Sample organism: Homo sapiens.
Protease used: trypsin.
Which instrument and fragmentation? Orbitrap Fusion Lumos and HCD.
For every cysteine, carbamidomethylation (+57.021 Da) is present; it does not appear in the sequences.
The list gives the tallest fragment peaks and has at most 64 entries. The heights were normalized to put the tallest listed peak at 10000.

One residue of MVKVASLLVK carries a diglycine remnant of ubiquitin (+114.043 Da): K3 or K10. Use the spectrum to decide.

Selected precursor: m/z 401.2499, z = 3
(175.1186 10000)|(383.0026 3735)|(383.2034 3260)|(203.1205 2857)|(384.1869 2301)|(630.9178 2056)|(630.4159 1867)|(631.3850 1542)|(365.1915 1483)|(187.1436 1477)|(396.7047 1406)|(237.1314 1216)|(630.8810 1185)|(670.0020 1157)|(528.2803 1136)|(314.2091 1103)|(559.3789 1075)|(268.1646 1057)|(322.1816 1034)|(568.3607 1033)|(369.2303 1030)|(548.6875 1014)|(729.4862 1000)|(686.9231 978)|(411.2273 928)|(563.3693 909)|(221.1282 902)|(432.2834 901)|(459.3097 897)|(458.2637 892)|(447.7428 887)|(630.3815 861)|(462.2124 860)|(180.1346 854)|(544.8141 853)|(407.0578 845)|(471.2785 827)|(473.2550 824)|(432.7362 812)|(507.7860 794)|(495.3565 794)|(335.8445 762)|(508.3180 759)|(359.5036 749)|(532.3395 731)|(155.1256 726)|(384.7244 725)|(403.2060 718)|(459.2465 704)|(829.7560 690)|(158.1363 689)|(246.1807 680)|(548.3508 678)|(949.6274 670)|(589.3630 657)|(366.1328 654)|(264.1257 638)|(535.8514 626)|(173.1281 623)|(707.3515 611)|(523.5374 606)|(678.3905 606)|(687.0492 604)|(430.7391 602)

Site = K3; peptide = MVK[GG]VASLLVK. Fits K3, not K10: b3(2+) at 237.1314, y5 at 559.3789 and y6 at 630.4159.

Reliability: near certain
Peaks accounted for:
180.1346  y3(2+)
203.1205  a2
237.1314  b3(2+)
246.1807  y2
322.1816  b5(2+)
473.2550  b3
535.8514  y9(2+)
559.3789  y5
630.4159  y6
729.4862  y7